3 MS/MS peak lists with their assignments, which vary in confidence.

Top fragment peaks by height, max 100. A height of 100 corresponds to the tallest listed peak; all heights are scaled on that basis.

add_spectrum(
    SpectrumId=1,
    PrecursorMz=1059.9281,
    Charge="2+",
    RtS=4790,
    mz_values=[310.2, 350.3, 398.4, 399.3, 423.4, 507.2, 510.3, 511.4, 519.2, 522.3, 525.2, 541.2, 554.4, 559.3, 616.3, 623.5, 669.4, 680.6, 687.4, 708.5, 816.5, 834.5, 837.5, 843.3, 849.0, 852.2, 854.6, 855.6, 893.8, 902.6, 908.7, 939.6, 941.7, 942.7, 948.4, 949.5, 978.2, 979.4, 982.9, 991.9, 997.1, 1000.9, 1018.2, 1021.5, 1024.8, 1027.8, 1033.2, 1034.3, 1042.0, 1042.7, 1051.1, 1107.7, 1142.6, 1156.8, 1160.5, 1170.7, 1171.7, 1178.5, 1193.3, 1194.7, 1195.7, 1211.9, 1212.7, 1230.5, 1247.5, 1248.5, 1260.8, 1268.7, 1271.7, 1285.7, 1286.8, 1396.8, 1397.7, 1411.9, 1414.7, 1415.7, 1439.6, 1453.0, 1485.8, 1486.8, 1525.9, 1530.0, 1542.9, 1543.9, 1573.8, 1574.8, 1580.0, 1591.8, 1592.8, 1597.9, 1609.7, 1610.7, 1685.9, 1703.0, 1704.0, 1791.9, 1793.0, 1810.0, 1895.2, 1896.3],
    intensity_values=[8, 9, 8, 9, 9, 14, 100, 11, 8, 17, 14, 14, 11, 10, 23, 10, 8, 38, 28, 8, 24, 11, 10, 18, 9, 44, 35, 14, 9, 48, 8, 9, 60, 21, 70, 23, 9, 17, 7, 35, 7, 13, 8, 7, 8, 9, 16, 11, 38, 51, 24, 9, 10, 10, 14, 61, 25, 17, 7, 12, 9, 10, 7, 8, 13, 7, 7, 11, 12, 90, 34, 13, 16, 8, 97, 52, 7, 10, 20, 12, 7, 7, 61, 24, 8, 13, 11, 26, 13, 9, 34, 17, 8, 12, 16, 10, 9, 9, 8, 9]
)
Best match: EGETC(cam)GAEDNDSC(pam)GISLYK (90%)
Elemental formula: C84H131N23O37S2; Mass error: -4.8 ppm; Intensity explained: 61%; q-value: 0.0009; Organism: Homo sapiens; Precursor neutral mass: 2117.842 Da; Order not fixed by the main ion series: E1-E3, N10-D11, Y18-K19
Peak annotations:
y2 310.2
b4-H2O 399.3
y3 423.4
y4 510.3
y4 isotope 511.4
b5-H2O 559.3
b6-H2O 616.3
y5 623.5
y6 680.6
b7-H2O 687.4
b8-H2O 816.5
b8 834.5
y7-NH3 837.5
y15^2+ 852.2
y7 854.6
y7 isotope 855.6
y16^2+ 902.6
y8 941.7
y8 isotope 942.7
parent-H2O^2+ 1051.1
b11-H2O 1160.5
y10 1170.7
y10 isotope 1171.7
b11 1178.5
y11-NH3 1268.7
y11 1285.7
y11 isotope 1286.8
y12-H2O 1396.8
y12-NH3 1397.7
y12 1414.7
y12 isotope 1415.7
b13 1439.6
y13 1485.8
y13 isotope 1486.8
y14-NH3 1525.9
y14 1542.9
y14 isotope 1543.9
b15 1609.7
b15 isotope 1610.7
y15 1703.0
b17-H2O 1791.9
b17-H2O isotope 1793.0
b17 1810.0

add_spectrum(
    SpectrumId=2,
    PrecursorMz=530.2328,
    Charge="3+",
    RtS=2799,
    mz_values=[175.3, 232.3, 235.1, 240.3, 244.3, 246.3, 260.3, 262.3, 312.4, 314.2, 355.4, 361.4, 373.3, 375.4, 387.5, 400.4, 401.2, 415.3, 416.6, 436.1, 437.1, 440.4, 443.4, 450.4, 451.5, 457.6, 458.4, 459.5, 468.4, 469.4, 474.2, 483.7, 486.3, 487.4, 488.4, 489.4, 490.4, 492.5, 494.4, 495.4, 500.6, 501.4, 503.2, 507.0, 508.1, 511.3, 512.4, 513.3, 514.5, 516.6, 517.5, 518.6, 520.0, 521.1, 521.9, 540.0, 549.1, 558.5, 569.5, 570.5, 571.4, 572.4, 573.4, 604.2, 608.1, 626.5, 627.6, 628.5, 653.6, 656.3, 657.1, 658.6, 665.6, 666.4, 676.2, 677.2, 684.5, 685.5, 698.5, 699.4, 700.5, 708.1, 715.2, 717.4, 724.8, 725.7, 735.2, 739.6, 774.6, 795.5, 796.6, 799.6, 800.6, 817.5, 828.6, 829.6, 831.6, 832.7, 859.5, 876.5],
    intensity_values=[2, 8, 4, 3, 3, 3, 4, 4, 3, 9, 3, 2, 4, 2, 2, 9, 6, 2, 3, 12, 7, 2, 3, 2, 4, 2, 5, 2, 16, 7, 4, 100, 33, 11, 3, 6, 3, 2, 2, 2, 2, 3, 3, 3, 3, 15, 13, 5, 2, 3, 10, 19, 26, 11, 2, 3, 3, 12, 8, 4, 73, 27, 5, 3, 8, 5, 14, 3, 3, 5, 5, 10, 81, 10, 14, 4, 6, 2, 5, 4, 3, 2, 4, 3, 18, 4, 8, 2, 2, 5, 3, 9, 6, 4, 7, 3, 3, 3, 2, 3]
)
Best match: C(cam)VDVNEC(cam)E(me)TGVHR (80%); alternatively C(cam)VDVNE(me)C(cam)ETGVHR (5%)
Organism: Homo sapiens; Precursor neutral mass: 1587.677 Da
Peak annotations (top candidate):
a2 or y6-H2O^3+ 232.3
y4 468.4
y4 isotope 469.4
b4 474.2
y9^2+ 558.5
y10^2+ 608.1
y11^2+ 665.6
b6 717.4

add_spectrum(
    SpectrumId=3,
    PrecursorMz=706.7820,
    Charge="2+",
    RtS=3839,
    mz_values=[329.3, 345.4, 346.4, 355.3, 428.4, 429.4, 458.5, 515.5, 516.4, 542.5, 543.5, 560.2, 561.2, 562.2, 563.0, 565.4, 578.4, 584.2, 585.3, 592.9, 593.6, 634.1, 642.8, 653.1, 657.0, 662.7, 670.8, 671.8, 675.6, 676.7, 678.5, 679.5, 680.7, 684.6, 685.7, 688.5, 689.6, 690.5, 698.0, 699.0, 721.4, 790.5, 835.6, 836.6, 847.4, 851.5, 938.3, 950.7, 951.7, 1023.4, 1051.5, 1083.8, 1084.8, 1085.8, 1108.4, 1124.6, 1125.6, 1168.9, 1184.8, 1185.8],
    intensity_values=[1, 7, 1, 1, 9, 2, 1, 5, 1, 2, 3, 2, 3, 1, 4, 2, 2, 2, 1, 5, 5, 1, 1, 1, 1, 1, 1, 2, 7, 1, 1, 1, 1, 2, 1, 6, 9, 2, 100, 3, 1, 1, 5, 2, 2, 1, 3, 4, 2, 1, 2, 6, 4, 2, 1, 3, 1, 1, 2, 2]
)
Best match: QC(cam)C(pam)DC(cam)C(cam)GLGLR (90%)
Elemental formula: C52H89N19O19S4; Mass error: +2.1 ppm; Intensity explained: 61%; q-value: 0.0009; Organism: Homo sapiens; Precursor neutral mass: 1411.549 Da; Order not fixed by the main ion series: Q1-C2, G7-L8, G9-R11
Peak annotations:
y3 345.4
y5 515.5
y5 isotope 516.4
b4-H2O 560.2
b4-NH3 561.2
b4-NH3 isotope 562.2
y9^2+ 563.0
b4 578.4
y6 675.6
y6 isotope 676.7
parent-H2O^2+ 698.0
y7 835.6
y7 isotope 836.6
b7-NH3 938.3
y8 950.7
y8 isotope 951.7
b8-NH3 1051.5
y9 1124.6

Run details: The sample originates from Homo sapiens. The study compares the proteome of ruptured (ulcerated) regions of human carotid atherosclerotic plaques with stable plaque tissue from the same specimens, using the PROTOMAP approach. Conditions of this sample: material: carotid atherosclerotic plaque tissue; clinical group: carotid atherosclerosis; method: SDS-PAGE in-gel tryptic digest, label-free LC-MS/MS; fraction: gel band 2. Enzyme: trypsin. Ion dissociation was performed by CID. Fragments were measured at unit resolution, so match them within 0.5 m/z.